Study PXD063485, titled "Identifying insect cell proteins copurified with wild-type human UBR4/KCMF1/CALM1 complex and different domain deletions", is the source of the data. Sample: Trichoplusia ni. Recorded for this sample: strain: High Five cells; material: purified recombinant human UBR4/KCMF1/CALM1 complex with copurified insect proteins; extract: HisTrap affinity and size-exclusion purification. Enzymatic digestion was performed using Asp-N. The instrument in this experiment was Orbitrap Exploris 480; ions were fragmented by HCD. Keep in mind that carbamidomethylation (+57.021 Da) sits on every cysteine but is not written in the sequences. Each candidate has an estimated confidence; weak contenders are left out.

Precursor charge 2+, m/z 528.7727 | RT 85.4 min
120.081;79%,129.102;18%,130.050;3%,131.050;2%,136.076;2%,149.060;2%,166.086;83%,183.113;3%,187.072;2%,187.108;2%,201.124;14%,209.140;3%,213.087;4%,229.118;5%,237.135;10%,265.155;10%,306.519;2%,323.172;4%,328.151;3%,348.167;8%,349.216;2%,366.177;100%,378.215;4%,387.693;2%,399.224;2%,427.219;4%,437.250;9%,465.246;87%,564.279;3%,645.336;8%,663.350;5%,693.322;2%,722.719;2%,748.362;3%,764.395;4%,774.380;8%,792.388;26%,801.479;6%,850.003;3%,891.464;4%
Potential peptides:
#1 DIHVPTEVF: very high, 99%
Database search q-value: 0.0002; Protein: Mediator of RNA polymerase II transcription subunit 10 (LOC113497474, A0A7E5VWX4); Precursor neutral mass: 1055.531 Da
Fragment assignments: 120.08: Imm-F, 166.09: y(1), 201.12: a(2), 209.14: internal HV-CO, 229.12: b(2), 237.14: internal HV, 265.16: y(2), 323.17: b(6)-H2O++, 328.15: internal PTE, 348.17: b(3)-H2O, 366.18: b(3), 387.69: b(7)-H2O++, 427.22: internal VPTE, 437.25: a(4), 465.25: b(4), 645.34: b(6)-H2O, 663.35: b(6), 764.40: a(7), 774.38: b(7)-H2O, 792.39: b(7), 891.46: b(8)